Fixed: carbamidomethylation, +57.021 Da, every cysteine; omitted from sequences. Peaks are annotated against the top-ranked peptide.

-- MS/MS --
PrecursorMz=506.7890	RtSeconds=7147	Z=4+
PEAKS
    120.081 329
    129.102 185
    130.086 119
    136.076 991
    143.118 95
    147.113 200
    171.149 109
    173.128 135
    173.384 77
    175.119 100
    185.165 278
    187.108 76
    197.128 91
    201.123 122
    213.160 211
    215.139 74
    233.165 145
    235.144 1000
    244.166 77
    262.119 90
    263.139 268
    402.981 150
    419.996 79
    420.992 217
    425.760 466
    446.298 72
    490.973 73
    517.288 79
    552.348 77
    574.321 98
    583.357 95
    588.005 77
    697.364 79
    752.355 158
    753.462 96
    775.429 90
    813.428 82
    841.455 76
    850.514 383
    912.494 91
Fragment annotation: 147.113 y1 | 446.298 y4 | 583.357 y5 | 753.462 y7 | 850.514 y8 | 425.760 y8^2 | 775.429 y15^2 | 517.288 y15^3 | 588.005 y17^3 | 263.139 b2 | 129.102 y1-18 | 130.086 y1-17 | 215.139 y4-17^2 | 235.144 a2 | 185.165 int(VL-28) | 187.108 int(VS) | 213.160 int(VL) | 120.081 immonium F | 136.076 immonium Y
Peptide: YVVLVSHGTFAPGLHSVLK - good
Elemental formula: C96H150N24O24
Calculated monoisotopic mass: 2023.1255 Da
Error: +0.7 ppm
Explained intensity: 70%
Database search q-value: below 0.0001
Order taken from the database: Y1-V2, V3-L4, V5-A11, G13-L14, S16-L18

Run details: The sample: organism: human gut microbiota; material: fecal microbes (stool). Digestion enzyme: trypsin. Fragmentation was carried out by HCD, with Orbitrap Fusion as the instrument.